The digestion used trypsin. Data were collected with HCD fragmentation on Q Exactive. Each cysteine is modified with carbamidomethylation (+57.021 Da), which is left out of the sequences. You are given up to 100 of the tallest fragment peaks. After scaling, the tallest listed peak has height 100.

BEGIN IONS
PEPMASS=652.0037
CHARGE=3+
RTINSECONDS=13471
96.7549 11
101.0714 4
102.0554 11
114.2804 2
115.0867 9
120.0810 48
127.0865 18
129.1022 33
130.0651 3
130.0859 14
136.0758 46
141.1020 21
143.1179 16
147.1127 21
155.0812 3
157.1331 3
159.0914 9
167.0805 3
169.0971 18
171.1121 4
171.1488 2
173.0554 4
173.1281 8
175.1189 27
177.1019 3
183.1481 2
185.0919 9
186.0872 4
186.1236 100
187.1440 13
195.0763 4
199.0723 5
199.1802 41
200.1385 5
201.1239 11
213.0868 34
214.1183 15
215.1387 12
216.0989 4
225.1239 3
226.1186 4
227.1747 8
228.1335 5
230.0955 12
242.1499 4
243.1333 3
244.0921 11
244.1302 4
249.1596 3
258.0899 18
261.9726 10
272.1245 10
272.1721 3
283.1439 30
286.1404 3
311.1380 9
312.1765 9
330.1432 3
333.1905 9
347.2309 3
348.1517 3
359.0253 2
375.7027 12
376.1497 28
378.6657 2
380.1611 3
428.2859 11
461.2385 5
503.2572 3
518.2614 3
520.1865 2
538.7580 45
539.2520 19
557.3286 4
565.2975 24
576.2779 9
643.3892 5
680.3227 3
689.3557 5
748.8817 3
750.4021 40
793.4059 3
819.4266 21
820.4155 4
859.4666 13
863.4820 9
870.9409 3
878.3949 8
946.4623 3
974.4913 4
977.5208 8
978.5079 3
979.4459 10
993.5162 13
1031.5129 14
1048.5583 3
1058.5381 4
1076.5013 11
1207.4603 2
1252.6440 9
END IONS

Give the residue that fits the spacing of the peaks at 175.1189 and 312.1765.
The spacing of 137.0576 matches histidine (H), whose residue mass is 137.0589.

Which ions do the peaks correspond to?
175.1189	y1 +R
312.1765	y2 +H
750.4021	y6
375.7027	y6++
863.4820	y7 +L
977.5208	y8 +N
1048.5583	y9 +A
1252.6440	y11 +GF
870.9409	y15++
214.1183	b2 +NV
186.1236	a2
376.1497	internal-PDY
101.0714	Imm-Q
120.0810	Imm-F
136.0758	Imm-Y

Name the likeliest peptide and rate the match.
NVPDYIGFANLPNQVHR
How sure: very strong, 99%
Another precursor seems to contribute: FYSLLDPSYAK/2 at m/z 652.33, with y1 147.1127, b2 311.1380, y5 565.2975, y6 680.3227, y7 793.4059, y9 993.5162